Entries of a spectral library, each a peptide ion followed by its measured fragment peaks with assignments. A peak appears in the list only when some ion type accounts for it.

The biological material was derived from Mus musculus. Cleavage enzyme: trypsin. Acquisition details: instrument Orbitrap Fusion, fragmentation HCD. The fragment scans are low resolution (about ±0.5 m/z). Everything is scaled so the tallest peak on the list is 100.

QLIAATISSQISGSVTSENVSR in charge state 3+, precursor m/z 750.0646
214.2	19	a2
242.2	22	b2
262.2	16	y2
338.3	15	b3-NH3
355.3	19	b3
475.3	17	y4
580.3	16	b6-H2O
598.4	19	b6
604.4	19	y5
618.5	20	y12++
691.4	43	y6
692.3	16	y6 isotope
693.4	23	b7-H2O
792.4	100	y7
793.4	44	y7 isotope
891.4	23	y8
892.5	15	y8 isotope
978.5	24	y9
1013.5	25	b10
1014.5	16	b10 isotope
1035.5	57	y10
1036.5	29	y10 isotope
1122.6	99	y11
1123.5	54	y11 isotope
1235.6	20	y12
Assignment confidence: 99%

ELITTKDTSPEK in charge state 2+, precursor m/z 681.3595
129.0	10	y1-H2O
147.1	11	y1
215.1	13	a2
225.0	12	b2-H2O
243.1	18	b2
373.2	13	y3
460.4	5	y4
503.7	7	y9++
560.3	21	y10++
672.5	100	p-H2O++
676.4	43	y6
783.3	6	b7-H2O
801.4	10	b7
804.3	6	y7
905.5	15	y8
1006.5	26	y9
1007.5	12	y9 isotope
1119.7	7	y10
1120.7	5	y10 isotope
Assignment confidence: 99%